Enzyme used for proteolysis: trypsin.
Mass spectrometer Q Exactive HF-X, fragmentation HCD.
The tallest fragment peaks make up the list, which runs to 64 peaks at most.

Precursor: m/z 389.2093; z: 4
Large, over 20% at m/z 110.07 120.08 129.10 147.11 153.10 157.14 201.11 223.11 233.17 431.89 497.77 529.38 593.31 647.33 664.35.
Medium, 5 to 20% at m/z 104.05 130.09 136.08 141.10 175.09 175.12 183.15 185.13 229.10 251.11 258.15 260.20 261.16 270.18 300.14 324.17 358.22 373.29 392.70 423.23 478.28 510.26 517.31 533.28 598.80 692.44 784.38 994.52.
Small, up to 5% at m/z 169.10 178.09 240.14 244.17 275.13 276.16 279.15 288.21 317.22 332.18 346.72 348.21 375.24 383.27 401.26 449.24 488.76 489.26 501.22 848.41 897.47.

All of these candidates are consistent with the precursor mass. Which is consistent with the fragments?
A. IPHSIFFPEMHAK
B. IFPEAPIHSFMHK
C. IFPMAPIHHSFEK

IFPMAPIHHSFEK, option C. For the b and y ions, the match counts are 2 for A, 6 for B and 18 for C.

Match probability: 99%
Fragment annotation: 147.11 = y1, 276.16 = y2, 423.23 = y3, 510.26 = y4, 647.33 = y5, 324.17 = y5++, 784.38 = y6, 392.70 = y6++, 897.47 = y7, 449.24 = y7++, 994.52 = y8, 497.77 = y8++, 332.18 = y8+++, 533.28 = y9++, 598.80 = y10++, 431.89 = y11+++, 261.16 = b2, 358.22 = b3, 489.26 = b4, 129.10 = y1-H2O, 130.09 = y1-NH3, 258.15 = y2-H2O, 488.76 = y8-H2O++, 233.17 = a2, 300.14 = internal-PMA, 348.21 = internal-PIH, 104.05 = imm. M, 110.07 = imm. H, 120.08 = imm. F